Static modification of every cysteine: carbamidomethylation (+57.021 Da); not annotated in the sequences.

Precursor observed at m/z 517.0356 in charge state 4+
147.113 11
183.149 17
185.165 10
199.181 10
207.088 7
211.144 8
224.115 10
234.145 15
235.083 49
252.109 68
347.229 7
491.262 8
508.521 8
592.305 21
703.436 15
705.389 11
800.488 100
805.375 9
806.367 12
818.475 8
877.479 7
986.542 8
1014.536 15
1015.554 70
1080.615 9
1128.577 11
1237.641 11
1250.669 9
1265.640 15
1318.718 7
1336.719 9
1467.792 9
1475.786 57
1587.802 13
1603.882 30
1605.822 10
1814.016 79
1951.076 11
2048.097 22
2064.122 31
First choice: NHPIKPQSPEHPGSVILSK
Confidence in the match: almost certain
Modified residues: none
Precursor error: +0.8 ppm
Explained intensity: 66%
Backbone bonds with an ion: 12 of 18
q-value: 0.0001
Measured neutral mass: 2064.113 Da
Matched peaks: 147.113 -> y1; 183.149 -> internal PI-28; 211.144 -> internal PI; 224.115 -> a2; 234.145 -> y2; 235.083 -> b2-17; 252.109 -> b2; 347.229 -> y3; 491.262 -> b9-18^2+; 703.436 -> y7; 800.488 -> y8; 1128.577 -> b10; 1237.641 -> a11; 1250.669 -> y12; 1265.640 -> b11; 1475.786 -> y14; 1587.802 -> b15-18; 1603.882 -> y15; 1605.822 -> b15; 1814.016 -> y17; 1951.076 -> y18

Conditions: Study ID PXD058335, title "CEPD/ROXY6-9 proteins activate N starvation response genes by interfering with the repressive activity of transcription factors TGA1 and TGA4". Organism: Arabidopsis thaliana. Sample conditions: strain: Col-0; material: root; treatment: biotin 150 µM, 1 h; extract: streptavidin pull-down of biotinylated proteins. enzyme=trypsin. Which instrument? Q Exactive HF. Charge deconvolution was applied to those fragments whose charge was readable.